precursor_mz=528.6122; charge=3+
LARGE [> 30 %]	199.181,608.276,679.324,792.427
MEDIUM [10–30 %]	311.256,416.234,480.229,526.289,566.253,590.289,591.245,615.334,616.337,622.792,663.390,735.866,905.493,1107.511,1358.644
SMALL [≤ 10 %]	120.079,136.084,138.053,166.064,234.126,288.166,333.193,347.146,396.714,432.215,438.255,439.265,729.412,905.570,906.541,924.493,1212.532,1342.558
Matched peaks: 199.181: a2 | 333.193: y2 | 396.714: b7 2+ | 480.229: y3 | 608.276: y4 | 622.792: y10 2+ | 663.390: b6 | 679.324: y5 | 735.866: y12 2+ | 792.427: b7 | 905.493: b8 | 1107.511: y9
Likeliest peptide: LIIHADELAQM[Oxidation]WK
Chance of being right: 99%
Competing matches: n/a
PTMs: oxidation on M11; Theoretical neutral mass: 1582.8177 Da; Backbone bonds with an ion: 9 of 12; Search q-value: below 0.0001; Measured neutral mass: 1582.815 Da

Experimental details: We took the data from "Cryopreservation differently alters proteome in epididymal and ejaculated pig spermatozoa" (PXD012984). Source organism: Sus scrofa domesticus. Experimental condition: material: spermatozoa. The protein sample was treated with trypsin for digestion. The measurements were made on TripleTOF 5600.